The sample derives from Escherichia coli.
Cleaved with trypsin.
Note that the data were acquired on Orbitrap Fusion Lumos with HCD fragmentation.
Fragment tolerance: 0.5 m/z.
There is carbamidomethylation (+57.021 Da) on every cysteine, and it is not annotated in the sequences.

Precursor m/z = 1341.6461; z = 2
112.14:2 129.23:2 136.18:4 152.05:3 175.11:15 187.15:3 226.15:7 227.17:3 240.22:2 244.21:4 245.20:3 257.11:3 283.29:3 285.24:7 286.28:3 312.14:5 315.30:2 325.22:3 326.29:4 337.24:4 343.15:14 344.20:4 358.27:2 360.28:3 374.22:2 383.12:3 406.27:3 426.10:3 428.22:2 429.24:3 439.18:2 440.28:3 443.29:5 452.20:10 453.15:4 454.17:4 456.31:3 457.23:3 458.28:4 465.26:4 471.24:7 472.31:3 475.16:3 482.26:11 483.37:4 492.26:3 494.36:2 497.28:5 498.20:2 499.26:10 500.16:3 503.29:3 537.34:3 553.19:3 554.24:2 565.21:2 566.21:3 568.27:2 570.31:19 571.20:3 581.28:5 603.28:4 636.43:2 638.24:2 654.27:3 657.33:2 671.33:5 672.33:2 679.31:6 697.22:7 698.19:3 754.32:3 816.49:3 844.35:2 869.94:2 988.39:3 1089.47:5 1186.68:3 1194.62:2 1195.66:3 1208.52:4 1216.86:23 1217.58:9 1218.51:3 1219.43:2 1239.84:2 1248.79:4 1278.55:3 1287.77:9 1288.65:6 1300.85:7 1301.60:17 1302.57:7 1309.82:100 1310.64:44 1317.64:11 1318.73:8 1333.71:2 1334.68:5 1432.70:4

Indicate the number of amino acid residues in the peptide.
Length: 23 residues.

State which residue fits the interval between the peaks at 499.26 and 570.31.
The observed gap, 71.05, agrees with the residue mass of alanine (A), 71.04.

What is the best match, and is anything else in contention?
ADRQPEFTQIDVETSFM[Oxidation]TAPQVR
Assignment confidence: very high

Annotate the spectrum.
- 175.11: y1
- 499.26: y4
- 570.31: y5
- 671.33: y6
- 187.15: b2
- 343.15: b3
- 471.24: b4
- 568.27: b5
- 697.22: b6
- 844.35: b7
- 1186.68: b10
- 1301.60: b11
- 257.11: y2-NH3
- 482.26: y4-NH3
- 325.22: b3-H2O
- 679.31: b6-H2O
- 443.29: a4
- 483.37: y4-NH3 13C
- 500.16: y4 13C
- 571.20: y5 13C
- 672.33: y6 13C
- 698.19: b6 13C
- 1302.57: b11 13C